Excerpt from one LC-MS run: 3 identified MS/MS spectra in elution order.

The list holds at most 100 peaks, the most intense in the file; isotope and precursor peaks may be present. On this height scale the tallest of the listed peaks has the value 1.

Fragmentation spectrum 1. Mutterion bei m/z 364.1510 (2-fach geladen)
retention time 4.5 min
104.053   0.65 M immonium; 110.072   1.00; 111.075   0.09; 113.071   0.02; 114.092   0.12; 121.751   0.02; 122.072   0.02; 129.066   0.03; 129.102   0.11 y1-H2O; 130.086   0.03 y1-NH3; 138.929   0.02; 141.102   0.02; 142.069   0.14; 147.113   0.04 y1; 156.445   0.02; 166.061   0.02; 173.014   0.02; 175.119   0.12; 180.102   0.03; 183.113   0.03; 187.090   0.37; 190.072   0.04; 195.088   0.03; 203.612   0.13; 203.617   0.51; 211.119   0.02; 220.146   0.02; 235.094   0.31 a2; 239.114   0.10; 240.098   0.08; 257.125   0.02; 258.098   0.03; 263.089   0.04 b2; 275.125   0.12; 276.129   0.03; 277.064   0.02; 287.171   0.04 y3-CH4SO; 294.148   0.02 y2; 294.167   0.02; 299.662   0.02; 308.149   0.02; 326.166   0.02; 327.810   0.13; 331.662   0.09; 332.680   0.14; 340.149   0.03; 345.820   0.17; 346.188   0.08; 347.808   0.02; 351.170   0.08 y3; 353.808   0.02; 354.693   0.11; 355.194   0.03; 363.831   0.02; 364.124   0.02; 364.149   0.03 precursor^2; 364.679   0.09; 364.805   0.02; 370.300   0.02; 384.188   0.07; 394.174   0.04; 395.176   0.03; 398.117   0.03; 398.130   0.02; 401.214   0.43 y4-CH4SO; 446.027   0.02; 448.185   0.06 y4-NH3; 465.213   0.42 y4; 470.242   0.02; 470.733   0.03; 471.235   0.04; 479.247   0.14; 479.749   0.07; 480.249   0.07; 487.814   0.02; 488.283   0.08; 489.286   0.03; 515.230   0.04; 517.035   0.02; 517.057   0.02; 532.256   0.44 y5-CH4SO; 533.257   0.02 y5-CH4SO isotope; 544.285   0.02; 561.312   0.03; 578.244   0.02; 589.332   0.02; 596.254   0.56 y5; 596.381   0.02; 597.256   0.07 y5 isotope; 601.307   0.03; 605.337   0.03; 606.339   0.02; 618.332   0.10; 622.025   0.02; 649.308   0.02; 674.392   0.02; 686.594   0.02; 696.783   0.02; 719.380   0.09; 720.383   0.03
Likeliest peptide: MMNGM[Oxidation]K 99%

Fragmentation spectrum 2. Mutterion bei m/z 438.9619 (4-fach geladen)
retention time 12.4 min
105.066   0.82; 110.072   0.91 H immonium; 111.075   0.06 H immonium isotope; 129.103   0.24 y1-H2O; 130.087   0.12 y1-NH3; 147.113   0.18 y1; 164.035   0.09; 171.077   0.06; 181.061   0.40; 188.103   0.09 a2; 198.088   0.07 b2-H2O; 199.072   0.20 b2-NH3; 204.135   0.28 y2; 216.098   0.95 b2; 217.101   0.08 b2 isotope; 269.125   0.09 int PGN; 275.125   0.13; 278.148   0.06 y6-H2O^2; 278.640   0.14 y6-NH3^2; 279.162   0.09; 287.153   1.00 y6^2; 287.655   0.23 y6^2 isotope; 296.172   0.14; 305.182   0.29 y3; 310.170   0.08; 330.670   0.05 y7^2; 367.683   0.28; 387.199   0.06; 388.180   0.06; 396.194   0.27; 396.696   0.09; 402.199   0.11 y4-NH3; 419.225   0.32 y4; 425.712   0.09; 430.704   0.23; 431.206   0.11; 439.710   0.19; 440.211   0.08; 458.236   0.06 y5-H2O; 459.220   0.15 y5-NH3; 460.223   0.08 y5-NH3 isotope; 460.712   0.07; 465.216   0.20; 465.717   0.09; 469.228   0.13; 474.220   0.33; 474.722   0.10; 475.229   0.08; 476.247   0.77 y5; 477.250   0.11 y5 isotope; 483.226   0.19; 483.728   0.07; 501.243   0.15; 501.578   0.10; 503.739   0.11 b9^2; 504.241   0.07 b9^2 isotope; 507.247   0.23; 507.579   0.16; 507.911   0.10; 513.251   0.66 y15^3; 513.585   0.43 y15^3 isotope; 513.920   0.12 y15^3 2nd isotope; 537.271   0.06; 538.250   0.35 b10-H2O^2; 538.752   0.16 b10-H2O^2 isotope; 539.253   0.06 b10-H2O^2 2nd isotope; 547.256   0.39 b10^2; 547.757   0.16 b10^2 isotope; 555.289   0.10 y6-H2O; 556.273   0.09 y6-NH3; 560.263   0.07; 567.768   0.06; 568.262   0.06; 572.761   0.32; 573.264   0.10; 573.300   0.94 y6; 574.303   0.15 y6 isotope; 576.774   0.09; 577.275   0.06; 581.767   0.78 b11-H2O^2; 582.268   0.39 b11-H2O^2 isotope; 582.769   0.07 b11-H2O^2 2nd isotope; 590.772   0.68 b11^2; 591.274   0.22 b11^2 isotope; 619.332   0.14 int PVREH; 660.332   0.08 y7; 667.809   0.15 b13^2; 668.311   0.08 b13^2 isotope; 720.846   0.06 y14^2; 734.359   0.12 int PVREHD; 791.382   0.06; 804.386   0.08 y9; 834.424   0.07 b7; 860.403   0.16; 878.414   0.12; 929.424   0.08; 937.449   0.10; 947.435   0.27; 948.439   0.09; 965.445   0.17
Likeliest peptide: SQPVREHDGSSPGNTGK 99%

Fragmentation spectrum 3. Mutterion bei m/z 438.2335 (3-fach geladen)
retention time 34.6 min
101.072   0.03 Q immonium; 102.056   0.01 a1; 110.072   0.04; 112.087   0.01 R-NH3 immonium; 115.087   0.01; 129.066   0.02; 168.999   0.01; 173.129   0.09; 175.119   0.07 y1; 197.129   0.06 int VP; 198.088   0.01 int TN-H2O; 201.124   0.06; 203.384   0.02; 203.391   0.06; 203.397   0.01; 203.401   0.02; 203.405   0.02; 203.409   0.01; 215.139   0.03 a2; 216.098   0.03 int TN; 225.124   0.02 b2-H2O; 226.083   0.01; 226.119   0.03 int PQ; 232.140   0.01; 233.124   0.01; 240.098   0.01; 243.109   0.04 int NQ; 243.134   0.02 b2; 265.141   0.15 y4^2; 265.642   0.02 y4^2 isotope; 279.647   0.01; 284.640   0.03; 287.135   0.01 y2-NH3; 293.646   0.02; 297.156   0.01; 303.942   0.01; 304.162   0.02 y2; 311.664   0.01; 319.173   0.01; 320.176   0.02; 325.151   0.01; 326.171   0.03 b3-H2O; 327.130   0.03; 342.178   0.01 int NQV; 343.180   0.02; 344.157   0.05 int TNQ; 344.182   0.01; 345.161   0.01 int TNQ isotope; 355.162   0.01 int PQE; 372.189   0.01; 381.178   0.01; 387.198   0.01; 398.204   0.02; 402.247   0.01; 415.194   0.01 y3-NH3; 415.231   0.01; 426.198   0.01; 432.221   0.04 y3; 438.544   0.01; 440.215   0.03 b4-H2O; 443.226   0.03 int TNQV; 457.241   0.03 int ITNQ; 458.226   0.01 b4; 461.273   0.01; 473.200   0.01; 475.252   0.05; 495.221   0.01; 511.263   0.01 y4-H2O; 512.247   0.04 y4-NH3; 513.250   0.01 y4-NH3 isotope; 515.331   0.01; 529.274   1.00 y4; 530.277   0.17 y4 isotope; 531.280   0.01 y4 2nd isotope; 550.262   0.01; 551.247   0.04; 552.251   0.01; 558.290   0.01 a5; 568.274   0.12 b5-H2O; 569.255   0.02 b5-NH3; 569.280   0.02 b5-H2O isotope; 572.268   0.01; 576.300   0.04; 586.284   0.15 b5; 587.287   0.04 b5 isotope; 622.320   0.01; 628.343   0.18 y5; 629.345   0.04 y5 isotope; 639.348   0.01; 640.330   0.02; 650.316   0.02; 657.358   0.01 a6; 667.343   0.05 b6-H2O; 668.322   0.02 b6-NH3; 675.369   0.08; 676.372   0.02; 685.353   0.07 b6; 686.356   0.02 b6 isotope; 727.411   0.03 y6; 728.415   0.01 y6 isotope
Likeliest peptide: EITNQVVPQER 99%

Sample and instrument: Taxon: Homo sapiens. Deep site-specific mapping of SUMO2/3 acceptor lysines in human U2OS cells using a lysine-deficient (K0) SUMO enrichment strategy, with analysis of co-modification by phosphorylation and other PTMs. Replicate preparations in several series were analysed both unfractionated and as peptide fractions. Recorded for this sample: strain: U2OS; material: cells; method: Q Exactive HF; fraction: F1. Enzyme: trypsin. Fragmentation = HCD.